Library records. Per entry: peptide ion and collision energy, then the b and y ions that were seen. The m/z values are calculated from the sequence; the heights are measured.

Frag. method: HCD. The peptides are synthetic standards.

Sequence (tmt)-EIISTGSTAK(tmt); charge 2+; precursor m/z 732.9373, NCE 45
359.213 100 b1+
376.276 1 y1+
472.297 44 b2+
548.361 4 y3+
585.381 14 b3+
635.393 3 y4+
672.413 8 b4+
692.414 7 y5+
773.461 2 b5+
793.462 3 y6+
830.482 3 b6+
880.494 4 y7+
917.514 3 b7+
993.578 3 y8+

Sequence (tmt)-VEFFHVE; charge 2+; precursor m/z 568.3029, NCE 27
148.060 1 y1+
247.129 9 y2+
384.188 6 y3+
445.242 100 b5++
458.281 2 b2+
494.776 33 b6++
605.350 5 b3+
752.418 31 b4+
889.477 8 b5+

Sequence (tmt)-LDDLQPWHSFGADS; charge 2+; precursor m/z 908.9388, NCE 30
343.254 7 b1+
458.281 12 b2+
496.204 7 y5+
573.308 44 b3+
617.825 38 b8++
661.341 41 b9++
686.392 14 b4+
720.295 27 y7+
734.875 9 b10++
763.385 28 b11++
798.904 19 b12++
814.451 100 b5+
856.418 46 b13++
911.504 6 b6+
1003.427 26 y9+
1097.583 45 b7+
1234.642 7 b8+

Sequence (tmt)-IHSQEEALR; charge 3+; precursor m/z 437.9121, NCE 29
175.119 27 y1+
240.660 51 b2++
284.176 28 b3++
288.203 11 y2+
343.254 55 b1+
348.206 29 b4++
359.240 32 y3+
373.196 1 y6++
412.727 22 b5++
416.712 6 y7++
477.248 19 b6++
480.313 68 b2+
485.241 6 y8++
488.283 55 y4+
512.767 10 b7++
567.345 21 b3+
617.325 100 y5+
695.404 2 b4+
745.384 24 y6+
832.416 24 y7+

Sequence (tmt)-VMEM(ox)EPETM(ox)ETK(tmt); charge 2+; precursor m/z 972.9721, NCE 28
329.239 100 b1+
376.276 40 y1+
460.279 40 b2+
477.323 60 y2+
589.322 40 b3+
606.366 20 y3+
865.400 60 b5+
1080.544 40 y7+

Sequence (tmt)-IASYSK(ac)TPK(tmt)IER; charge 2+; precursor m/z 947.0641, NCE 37
175.119 65 y1+
343.254 100 b1+
414.291 66 b2+
417.246 9 y3+
501.323 41 b3+
664.387 19 b4+
738.945 12 b9++
751.419 12 b5+
775.941 12 y11++
795.487 8 b10++
860.008 22 b11++
871.556 33 y5+
921.524 13 b6+
972.604 17 y6+
1022.572 21 b7+
1142.709 7 y7+
1229.741 30 y8+
1392.805 16 y9+
1479.837 28 y10+
1550.874 54 y11+
1719.009 13 b11+

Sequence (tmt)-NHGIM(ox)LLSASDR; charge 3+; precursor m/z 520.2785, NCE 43
175.119 49 y1+
241.140 70 b2++
269.650 100 b3++
290.146 3 y2+
326.192 37 b4++
344.213 32 b1+
377.178 4 y3+
399.710 37 b5++
448.215 9 y4+
481.272 18 b2+
511.271 4 y9++
535.247 46 y5+
538.294 69 b3+
648.331 26 y6+
651.378 15 b4+
761.415 14 y7+
798.413 3 b5+

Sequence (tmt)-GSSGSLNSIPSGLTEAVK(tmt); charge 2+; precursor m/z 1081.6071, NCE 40
287.192 12 b1+
374.224 12 b2+
376.276 67 y1+
461.256 13 b3+
475.344 29 y2+
518.277 17 b4+
546.381 37 y3+
605.309 48 b5+
675.424 15 y4+
718.393 30 b6+
776.472 19 y5+
832.436 80 b7+
919.468 100 b8+
946.577 10 y7+
1032.552 39 b9+
1130.662 73 y9+
1216.637 2 b11+
1243.746 4 y10+
1273.659 4 b12+
1330.778 3 y11+
1386.743 2 b13+
1444.821 3 y12+
1616.833 2 b15+
1687.870 1 b16+
1786.938 2 b17+

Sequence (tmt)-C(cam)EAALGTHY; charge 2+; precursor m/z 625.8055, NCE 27
182.081 2 y1+
319.140 52 y2+
390.201 2 b1+
420.188 8 y3+
477.209 12 y4+
519.243 6 b2+
535.269 67 b8++
590.281 15 b3+
661.318 29 b4+
732.367 3 y7+
774.402 26 b5+
831.423 35 b6+
861.410 3 y8+
932.471 100 b7+